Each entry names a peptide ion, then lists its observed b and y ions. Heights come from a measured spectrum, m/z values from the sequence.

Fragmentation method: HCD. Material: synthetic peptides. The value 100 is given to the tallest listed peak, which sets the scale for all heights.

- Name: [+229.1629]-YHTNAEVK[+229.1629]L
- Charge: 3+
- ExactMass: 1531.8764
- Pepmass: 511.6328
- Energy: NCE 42
质荷比 | 相对强度 | 归属
:--- | :--- | :---
132.1019 | 5 | y1
265.6499 | 60 | b2²⁺
316.1737 | 37 | b3²⁺
373.1952 | 62 | b4²⁺
393.2336 | 86 | b1
408.7137 | 33 | b5²⁺
473.2350 | 6 | b6²⁺
489.3598 | 100 | y2
530.2924 | 68 | b2
588.4282 | 57 | y3
631.3401 | 9 | b3
717.4708 | 26 | y4
745.3831 | 7 | b4
788.5079 | 19 | y5
816.4202 | 6 | b5
902.5508 | 6 | y6
945.4628 | 5 | b6
END

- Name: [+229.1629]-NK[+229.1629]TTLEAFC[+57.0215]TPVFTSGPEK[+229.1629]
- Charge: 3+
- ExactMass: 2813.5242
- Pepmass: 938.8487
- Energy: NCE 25
质荷比 | 相对强度 | 归属
:--- | :--- | :---
376.2757 | 13 | y1
573.3502 | 11 | b6²⁺
595.8346 | 37 | y9²⁺
602.3711 | 21 | y3
608.8687 | 18 | b7²⁺
646.3584 | 11 | y10²⁺
659.3926 | 33 | y4
682.4030 | 22 | b8²⁺
746.4246 | 28 | y5
762.4183 | 39 | b9²⁺
812.9421 | 100 | b10²⁺
847.4723 | 33 | y6
911.0027 | 46 | b12²⁺
984.5369 | 25 | b13²⁺
994.5406 | 32 | y7
1035.0607 | 26 | b14²⁺
1078.5768 | 13 | b15²⁺
1190.6619 | 64 | y9
1291.7096 | 14 | y10
1624.8770 | 14 | b10
END

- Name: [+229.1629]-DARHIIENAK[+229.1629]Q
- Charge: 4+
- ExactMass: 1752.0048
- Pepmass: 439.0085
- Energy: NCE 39
质荷比 | 相对强度 | 归属
:--- | :--- | :---
147.0764 | 73 | y1
237.1363 | 1 | b4³⁺
286.6713 | 18 | b3²⁺
345.1971 | 41 | b1
355.2008 | 66 | b4²⁺
355.5399 | 2 | b7³⁺
411.7428 | 76 | b5²⁺
416.2343 | 3 | b2
417.2332 | 3 | b9³⁺
468.2849 | 36 | b6²⁺
504.3343 | 53 | y2
532.8062 | 70 | b7²⁺
536.3192 | 15 | b10³⁺
572.3354 | 16 | b3
575.3714 | 5 | y3
589.8276 | 100 | b8²⁺
625.3462 | 13 | b9²⁺
689.4144 | 1 | y4
709.3943 | 2 | b4
822.4783 | 2 | b5
1064.6050 | 1 | b7
1249.6851 | 2 | b9
END

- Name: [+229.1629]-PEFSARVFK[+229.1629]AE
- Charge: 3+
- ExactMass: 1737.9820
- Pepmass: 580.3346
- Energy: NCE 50
质荷比 | 相对强度 | 归属
:--- | :--- | :---
148.0604 | 14 | y1
219.0975 | 5 | y2
327.2230 | 2 | b1
456.2656 | 100 | b2
459.2558 | 8 | b6²⁺
525.3189 | 4 | y7²⁺
568.8349 | 2 | y8²⁺
576.3555 | 33 | y3
603.3340 | 41 | b3
642.3691 | 4 | y9²⁺
690.3660 | 37 | b4
723.4238 | 23 | y4
761.4031 | 16 | b5
822.4922 | 10 | y5
1136.6625 | 2 | y8
1163.6411 | 3 | b8
1283.7310 | 3 | y9
END

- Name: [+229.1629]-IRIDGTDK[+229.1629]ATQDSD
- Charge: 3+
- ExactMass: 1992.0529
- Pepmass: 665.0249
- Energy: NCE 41
质荷比 | 相对强度 | 归属
:--- | :--- | :---
134.0448 | 9 | y1
221.0768 | 16 | y2
250.1813 | 16 | b2²⁺
343.2543 | 12 | b1
364.2368 | 100 | b4²⁺
443.2714 | 3 | b6²⁺
499.3554 | 4 | b2
500.7849 | 46 | b7²⁺
679.4138 | 9 | b8²⁺
714.9324 | 5 | b9²⁺
727.4664 | 21 | b4
765.4562 | 4 | b10²⁺
886.9990 | 6 | b12²⁺
993.5050 | 6 | y7
1000.5625 | 24 | b7
1266.6011 | 5 | y10
END

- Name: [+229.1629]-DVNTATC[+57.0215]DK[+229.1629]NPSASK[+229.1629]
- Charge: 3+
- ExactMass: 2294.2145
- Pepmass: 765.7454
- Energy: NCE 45
质荷比 | 相对强度 | 归属
:--- | :--- | :---
345.1971 | 100 | b1
376.2757 | 24 | y1
444.2656 | 19 | b2
463.3078 | 21 | y2
534.3448 | 13 | y3
558.3085 | 30 | b3
595.3689 | 7 | y7²⁺
621.3769 | 10 | y4
659.3562 | 19 | b4
718.4297 | 50 | y5
730.3933 | 15 | b5
831.4410 | 6 | b6
832.4726 | 9 | y6
991.4716 | 3 | b7
1106.4985 | 14 | b8
END

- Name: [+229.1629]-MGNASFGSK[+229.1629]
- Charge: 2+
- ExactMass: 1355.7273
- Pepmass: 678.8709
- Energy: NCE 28
质荷比 | 相对强度 | 归属
:--- | :--- | :---
361.2107 | 100 | b1
376.2757 | 62 | y1
418.2321 | 35 | b2
463.3078 | 30 | y2
520.3292 | 79 | y3
532.2751 | 60 | b3
603.3122 | 66 | b4
667.3976 | 57 | y4
690.3442 | 56 | b5
754.4297 | 81 | y5
825.4668 | 40 | y6
837.4127 | 34 | b6
894.4341 | 11 | b7
939.5097 | 24 | y7
981.4661 | 23 | b8
996.5312 | 81 | y8
END

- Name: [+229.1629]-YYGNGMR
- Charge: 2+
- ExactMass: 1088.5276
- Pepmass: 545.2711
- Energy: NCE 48
质荷比 | 相对强度 | 归属
:--- | :--- | :---
175.1190 | 100 | y1
239.1156 | 3 | y4²⁺
306.1594 | 4 | y2
363.1809 | 11 | y3
393.2336 | 51 | b1
477.2238 | 5 | y4
534.2453 | 13 | y5
556.2969 | 31 | b2
613.3184 | 42 | b3
697.3086 | 15 | y6
727.3613 | 22 | b4
784.3827 | 16 | b5
END

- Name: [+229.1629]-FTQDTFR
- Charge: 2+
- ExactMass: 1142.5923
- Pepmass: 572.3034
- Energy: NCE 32
质荷比 | 相对强度 | 归属
:--- | :--- | :---
175.1190 | 43 | y1
322.1874 | 5 | y2
377.2386 | 15 | b1
423.2350 | 97 | y3
478.2863 | 10 | b2
538.2620 | 3 | y4
606.3448 | 11 | b3
666.3206 | 5 | y5
721.3718 | 100 | b4
767.3682 | 17 | y6
822.4195 | 31 | b5
969.4879 | 15 | b6
END

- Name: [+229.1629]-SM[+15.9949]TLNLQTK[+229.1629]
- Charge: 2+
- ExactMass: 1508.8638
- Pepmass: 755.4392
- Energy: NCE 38
质荷比 | 相对强度 | 归属
:--- | :--- | :---
317.2022 | 69 | b1
376.2757 | 97 | y1
464.2376 | 14 | b2
473.3002 | 17 | y6²⁺
477.3234 | 100 | y2
565.2853 | 17 | b3
605.3820 | 66 | y3
678.3694 | 12 | b4
718.4661 | 43 | y4
792.4123 | 15 | b5
832.5090 | 40 | y5
905.4964 | 6 | b6
945.5930 | 52 | y6
1033.5549 | 3 | b7
1046.6407 | 15 | y7
1134.6027 | 3 | b8
END

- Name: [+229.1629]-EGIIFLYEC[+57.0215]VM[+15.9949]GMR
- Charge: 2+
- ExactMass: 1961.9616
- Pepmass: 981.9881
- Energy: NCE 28
质荷比 | 相对强度 | 归属
:--- | :--- | :---
175.1190 | 28 | y1
359.2128 | 59 | b1
416.2343 | 18 | b2
510.2163 | 13 | y4
529.3184 | 100 | b3
642.4024 | 88 | b4
769.3154 | 21 | y6
789.4708 | 57 | b5
898.3580 | 15 | y7
902.5549 | 47 | b6
1061.4213 | 19 | y8
1065.6182 | 8 | b7
1174.5054 | 15 | y9
1194.6608 | 17 | b8
1321.5737 | 17 | y10
1434.6578 | 8 | y11
END